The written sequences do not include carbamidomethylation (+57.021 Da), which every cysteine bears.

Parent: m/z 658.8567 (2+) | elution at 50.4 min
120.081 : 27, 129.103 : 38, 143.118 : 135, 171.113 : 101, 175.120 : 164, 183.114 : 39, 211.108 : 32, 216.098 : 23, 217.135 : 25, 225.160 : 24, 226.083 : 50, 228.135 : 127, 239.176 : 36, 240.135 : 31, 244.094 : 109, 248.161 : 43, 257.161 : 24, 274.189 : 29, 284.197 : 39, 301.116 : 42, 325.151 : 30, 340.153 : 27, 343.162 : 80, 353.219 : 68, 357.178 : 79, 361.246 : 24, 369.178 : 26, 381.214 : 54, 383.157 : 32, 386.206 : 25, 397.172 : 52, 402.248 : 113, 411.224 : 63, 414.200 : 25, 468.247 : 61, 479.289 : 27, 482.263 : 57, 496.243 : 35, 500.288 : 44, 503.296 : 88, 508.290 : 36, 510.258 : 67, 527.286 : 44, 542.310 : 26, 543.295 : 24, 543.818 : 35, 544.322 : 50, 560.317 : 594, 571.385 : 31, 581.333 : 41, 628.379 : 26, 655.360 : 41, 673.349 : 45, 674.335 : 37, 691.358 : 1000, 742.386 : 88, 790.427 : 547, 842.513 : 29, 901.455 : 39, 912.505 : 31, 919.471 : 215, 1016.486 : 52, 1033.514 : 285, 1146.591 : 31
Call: GLLNEVMGTGAVR - 99%
Modified residues: none
Mass error: +5.3 ppm
Matched intensity: 76%
Cleavages seen: 10 of 12
Protein's organism: Homo sapiens
Neutral mass: 1315.699 Da
Ion assignments: 175.120 -> y1, 274.189 -> y2, 402.248 -> y4, 503.296 -> y5, 560.317 -> y6, 691.358 -> y7, 790.427 -> y8, 919.471 -> y9, 1033.514 -> y10, 1146.591 -> y11, 171.113 -> b2, 284.197 -> b3, 527.286 -> b5, 257.161 -> y2-NH3, 542.310 -> y6-H2O, 543.295 -> y6-NH3, 673.349 -> y7-H2O, 674.335 -> y7-NH3, 901.455 -> y9-H2O, 1016.486 -> y10-NH3, 381.214 -> b4-NH3, 510.258 -> b5-NH3, 143.118 -> a2, 216.098 -> internal GTG, 226.083 -> internal NE-H2O, 228.135 -> internal LN, 244.094 -> internal NE, 325.151 -> internal NEV-H2O, 343.162 -> internal NEV, 357.178 -> internal LNE

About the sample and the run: The biological material was derived from Homo sapiens. The fragments were produced by HCD.